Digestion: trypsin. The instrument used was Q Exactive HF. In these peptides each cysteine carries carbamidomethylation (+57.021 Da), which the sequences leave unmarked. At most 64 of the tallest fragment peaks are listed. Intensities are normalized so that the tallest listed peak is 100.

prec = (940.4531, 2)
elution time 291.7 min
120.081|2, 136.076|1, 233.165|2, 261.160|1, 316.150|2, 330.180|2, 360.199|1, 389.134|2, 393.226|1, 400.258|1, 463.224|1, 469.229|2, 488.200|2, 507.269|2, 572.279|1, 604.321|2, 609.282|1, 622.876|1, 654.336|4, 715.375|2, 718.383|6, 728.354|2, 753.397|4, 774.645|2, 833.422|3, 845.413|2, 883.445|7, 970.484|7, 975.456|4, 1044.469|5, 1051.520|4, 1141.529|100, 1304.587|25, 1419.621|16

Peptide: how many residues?
Peptide length = 15 residues.

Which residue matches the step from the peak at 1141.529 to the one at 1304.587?
A gap of 163.058 fits tyrosine (Y), residue mass 163.063.

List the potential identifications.
FLSLDYPCMVFFQGR (confidence 99%)

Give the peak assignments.
y3 +QGR (360.199); y4 +F (507.269); y5 +F (654.336); y6 +V (753.397); y8 +CM (1044.469); y9 +P (1141.529); y10 +Y (1304.587); y11 +D (1419.621); b2 +FL (261.160); b3-H2O (330.180); a2 (233.165); int SLD (316.150); int PCM (389.134); int PCMV (488.200); imm. F (120.081); imm. Y (136.076)